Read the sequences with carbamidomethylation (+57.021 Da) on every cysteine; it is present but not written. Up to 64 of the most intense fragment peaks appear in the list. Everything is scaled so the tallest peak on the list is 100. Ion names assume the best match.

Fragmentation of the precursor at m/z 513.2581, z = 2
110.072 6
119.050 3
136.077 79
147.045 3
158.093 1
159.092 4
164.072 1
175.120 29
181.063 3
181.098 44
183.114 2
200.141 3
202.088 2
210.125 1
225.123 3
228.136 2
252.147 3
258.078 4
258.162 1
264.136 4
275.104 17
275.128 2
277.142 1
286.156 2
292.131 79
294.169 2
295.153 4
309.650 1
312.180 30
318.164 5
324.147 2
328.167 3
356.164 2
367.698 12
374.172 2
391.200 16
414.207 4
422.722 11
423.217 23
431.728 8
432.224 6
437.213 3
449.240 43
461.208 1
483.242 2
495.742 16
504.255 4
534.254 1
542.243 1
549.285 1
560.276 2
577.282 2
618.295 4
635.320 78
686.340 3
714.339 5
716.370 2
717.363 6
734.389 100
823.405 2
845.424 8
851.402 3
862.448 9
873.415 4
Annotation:
| m/z | ion |
|---|---|
| 175.120 | y1 |
| 312.180 | y2 |
| 449.240 | y3 |
| 635.320 | y4 |
| 318.164 | y4 2+ |
| 734.389 | y5 |
| 367.698 | y5 2+ |
| 862.448 | y6 |
| 431.728 | y6 2+ |
| 292.131 | b2 |
| 391.200 | b3 |
| 577.282 | b4 |
| 714.339 | b5 |
| 851.402 | b6 |
| 158.093 | y1-NH3 |
| 294.169 | y2-H2O |
| 295.153 | y2-NH3 |
| 618.295 | y4-NH3 |
| 309.650 | y4-NH3 2+ |
| 717.363 | y5-NH3 |
| 845.424 | y6-NH3 |
| 423.217 | y6-NH3 2+ |
| 275.104 | b2-NH3 |
| 374.172 | b3-NH3 |
| 264.136 | a2 |
| 549.285 | a4 |
| 686.340 | a5 |
| 823.405 | a6 |
| 504.255 | prec-H2O 2+ |
| 200.141 | internal QV-CO |
| 228.136 | internal QV |
| 258.162 | internal VW-CO |
| 275.128 | internal HH |
| 286.156 | internal VW |
| 324.147 | internal WH |
| 461.208 | internal WHH |
| 560.276 | internal VWHH |
| 110.072 | imm. H |
| 136.077 | imm. Y |
| 159.092 | imm. W |
Best match: YQVWHHR
Posterior probability: 0.99
PTMs: none | Chemical formula: C48H64N16O10 | Monoisotopic mass: 1024.4991 Da | Precursor mass error: +2.4 ppm | Source protein: Protein farnesyltransferase/geranylgeranyltransferase type-1 subunit alpha (FNTA, P49354) | Organism: Homo sapiens | Order not fixed by the main ion series: none

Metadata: The analysed material came from Homo sapiens. Tandem mass spectra were obtained by HCD.